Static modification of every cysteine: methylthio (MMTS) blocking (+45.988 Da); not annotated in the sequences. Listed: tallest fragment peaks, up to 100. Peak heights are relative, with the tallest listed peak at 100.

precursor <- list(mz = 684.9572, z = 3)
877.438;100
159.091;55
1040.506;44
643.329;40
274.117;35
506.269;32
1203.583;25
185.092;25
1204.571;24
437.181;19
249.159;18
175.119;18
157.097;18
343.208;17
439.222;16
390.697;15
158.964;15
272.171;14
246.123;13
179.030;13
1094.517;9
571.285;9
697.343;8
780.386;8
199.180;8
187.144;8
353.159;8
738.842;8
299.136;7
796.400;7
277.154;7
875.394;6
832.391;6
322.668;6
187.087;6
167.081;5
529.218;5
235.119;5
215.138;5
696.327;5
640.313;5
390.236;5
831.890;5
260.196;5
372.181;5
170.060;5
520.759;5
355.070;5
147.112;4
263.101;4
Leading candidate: GCPSWSWYYPHHYAPR
Probability: 99%
Alternative assignments: none
Modified residues: only the fixed ones | Molecular formula: C97H121N25O22S2 | Theoretical neutral mass: 2051.8559 Da | Error: -3.0 ppm | Bond coverage: 12 of 15 | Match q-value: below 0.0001 | Protein match: 5'-3' exoribonuclease 1 (XRN1, P22147) | Location: 551-566 | Protein's organism: Saccharomyces cerevisiae
Assignments:
internal PS-CO	157.097
immonium W	159.091
internal PS-H2O	167.081
y1	175.119
a2	179.030
internal PS	185.092
internal PH	235.119
internal SW-CO	246.123
y2	272.171
internal SW	274.117
y3	343.208
y6²⁺	390.697
internal SWY	437.181
y7²⁺	439.222
y4	506.269
y8²⁺	520.759
y5	643.329
y11²⁺	738.842
y6	780.386
y12²⁺	831.890
y12²⁺+i	832.391
y13²⁺	875.394
y7	877.438
y8	1040.506
y9	1203.583

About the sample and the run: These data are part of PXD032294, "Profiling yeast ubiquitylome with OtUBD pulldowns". The sample material stems from Saccharomyces cerevisiae. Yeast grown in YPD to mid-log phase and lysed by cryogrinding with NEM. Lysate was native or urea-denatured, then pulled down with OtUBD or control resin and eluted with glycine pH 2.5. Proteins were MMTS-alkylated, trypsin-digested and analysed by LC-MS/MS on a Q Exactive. Sample conditions: material: whole cell lysate, affinity pulldown eluate; medium: YPD; time: mid-exponential phase. Proteins were proteolysed with trypsin. Mass spectrometer: Q Exactive.